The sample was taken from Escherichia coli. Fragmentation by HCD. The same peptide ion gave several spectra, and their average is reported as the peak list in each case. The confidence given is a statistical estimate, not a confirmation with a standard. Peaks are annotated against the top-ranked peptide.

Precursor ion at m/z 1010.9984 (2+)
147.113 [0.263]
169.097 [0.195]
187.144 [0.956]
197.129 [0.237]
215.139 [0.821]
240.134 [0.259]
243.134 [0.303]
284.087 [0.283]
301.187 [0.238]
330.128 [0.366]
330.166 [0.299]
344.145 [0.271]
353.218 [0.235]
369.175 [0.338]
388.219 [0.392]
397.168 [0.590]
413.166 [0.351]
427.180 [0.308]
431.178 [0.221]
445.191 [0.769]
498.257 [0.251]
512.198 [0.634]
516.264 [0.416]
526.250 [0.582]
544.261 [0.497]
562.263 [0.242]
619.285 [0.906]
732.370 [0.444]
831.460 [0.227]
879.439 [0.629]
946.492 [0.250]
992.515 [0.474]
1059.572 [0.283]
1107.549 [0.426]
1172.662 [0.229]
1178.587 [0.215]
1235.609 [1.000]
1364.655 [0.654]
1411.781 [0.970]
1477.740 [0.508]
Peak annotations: 147.11 (y1 +K), 301.19 (y3 +GP), 388.22 (y4 +S), 562.26 (y5 +C[Propionamide]), 619.29 (y6 +G), 732.37 (y7 +L), 879.44 (y8 +F), 992.52 (y9 +I), 1107.55 (y10 +D), 1178.59 (y11 +A), 1235.61 (y12 +G), 1364.66 (y13 +E), 1477.74 (y14 +I), 215.14 (b2 +TL), 330.17 (b3 +D), 445.19 (b4 +D), 544.26 (b5 +V), 197.13 (b2-18), 427.18 (b4-18), 526.25 (b5-18), 187.14 (a2), 516.26 (a5), 243.13 (internal IE), 330.13 (internal DDV), 344.15 (internal LDD)
What it could be: {"TLDDVIEGADIFLGC[Propionamide]SGPK": "99%"}
PTMs: propionamide on C15 | Chemical formula: C88H141N21O31S | Calculated mass: 2019.9823 Da | Matched intensity: 70% | Bond coverage: 16 of 18 | Protein match: NADP-dependent malic enzyme (maeB, P76558) | Species: Escherichia coli | Residues whose order the peaks leave open: T1-L2, G17-P18